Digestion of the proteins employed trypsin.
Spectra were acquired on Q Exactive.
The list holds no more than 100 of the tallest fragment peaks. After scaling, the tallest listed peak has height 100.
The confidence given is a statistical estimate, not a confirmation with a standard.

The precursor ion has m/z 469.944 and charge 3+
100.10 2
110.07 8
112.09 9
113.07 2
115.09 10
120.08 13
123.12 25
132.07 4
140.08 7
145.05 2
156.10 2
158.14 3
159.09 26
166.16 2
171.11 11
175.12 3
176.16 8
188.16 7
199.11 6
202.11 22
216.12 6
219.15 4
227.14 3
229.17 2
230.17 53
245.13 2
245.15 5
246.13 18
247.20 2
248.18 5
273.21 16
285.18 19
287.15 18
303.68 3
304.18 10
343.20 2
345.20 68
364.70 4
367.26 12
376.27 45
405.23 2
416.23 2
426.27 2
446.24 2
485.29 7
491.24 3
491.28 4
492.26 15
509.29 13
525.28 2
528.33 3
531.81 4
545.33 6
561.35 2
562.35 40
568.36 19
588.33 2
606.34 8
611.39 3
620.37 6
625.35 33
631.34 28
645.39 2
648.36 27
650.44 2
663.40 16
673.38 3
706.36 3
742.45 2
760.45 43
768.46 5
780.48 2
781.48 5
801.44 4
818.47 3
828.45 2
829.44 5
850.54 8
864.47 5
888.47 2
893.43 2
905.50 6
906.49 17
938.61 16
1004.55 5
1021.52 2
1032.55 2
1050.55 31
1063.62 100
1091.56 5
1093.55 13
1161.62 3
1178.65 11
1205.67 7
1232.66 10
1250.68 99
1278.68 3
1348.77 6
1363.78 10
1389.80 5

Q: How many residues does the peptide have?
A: It has 7 residues.

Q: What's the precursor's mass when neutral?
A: 1406.810 Da = 3 × (m/z − 1.00728).

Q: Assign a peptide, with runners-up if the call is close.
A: (tmt)-DFRPTWK(tmt), probability 99%

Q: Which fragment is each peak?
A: 112.09 is Imm-R-NH3, 120.08 is Imm-F, 159.09 is Imm-W, 230.17 is cleaved tag, 345.20 is b(1), 364.70 is b(4)-NH3^2+, 376.27 is y(1), 492.26 is b(2), 545.33 is y(2)-NH3, 562.35 is y(2), 620.37 is a(3), 631.34 is b(3)-NH3, 645.39 is y(3)-H2O, 648.36 is b(3), 663.40 is y(3), 742.45 is y(4)-H2O, 760.45 is y(4), 828.45 is b(5)-H2O, 829.44 is b(5)-NH3, 1004.55 is a(6), 1032.55 is b(6), 1063.62 is y(6)